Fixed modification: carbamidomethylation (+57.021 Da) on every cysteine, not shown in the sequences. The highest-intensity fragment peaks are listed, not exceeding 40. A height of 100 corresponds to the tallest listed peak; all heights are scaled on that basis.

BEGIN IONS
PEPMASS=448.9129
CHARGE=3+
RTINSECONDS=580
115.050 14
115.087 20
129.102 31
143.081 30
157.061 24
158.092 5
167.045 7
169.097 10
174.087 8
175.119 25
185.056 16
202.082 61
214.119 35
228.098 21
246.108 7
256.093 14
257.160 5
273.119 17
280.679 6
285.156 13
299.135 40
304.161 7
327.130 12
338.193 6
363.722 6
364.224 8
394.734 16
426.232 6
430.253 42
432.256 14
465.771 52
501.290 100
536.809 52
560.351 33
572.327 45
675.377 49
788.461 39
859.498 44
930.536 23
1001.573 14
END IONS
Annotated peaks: 501.290 is y9++, 202.082 is b2, 536.809 is y10++, 465.771 is y8++, 675.377 is y5, 572.327 is y11++, 859.498 is y7, 430.253 is y7++, 788.461 is y6, 214.119 is int AAA, 560.351 is y4, 143.081 is int AA, 175.119 is y1, 930.536 is y8, 115.087 is int AA-CO, 273.119 is b3, 185.056 is b2-NH3, 394.734 is y6++, 432.256 is y3, 256.093 is b3-NH3, 1001.573 is y9, 285.156 is int AAAA, 327.130 is b4-NH3, 174.087 is a2, 304.161 is y2, 338.193 is y5++, 280.679 is y4++, 158.092 is y1-NH3
Best candidate: SNAAAAALDKKQ[Deamidated]R
Confidence: almost certain, 99%
Modified residues: deamidation on Q12 | Theoretical neutral mass: 1343.7157 Da | Precursor error: +0.8 ppm | Matched intensity: 82% | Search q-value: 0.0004 | Measured neutral mass: 1343.717 Da | Residues the ladder does not order: S1-N2

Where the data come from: The sample derives from Homo sapiens. Recorded for this sample: material: right atrium biopsy; clinical group: mitral valve regurgitation; fraction: 10. Digestion of the proteins employed trypsin. Data were collected with HCD fragmentation on Q Exactive.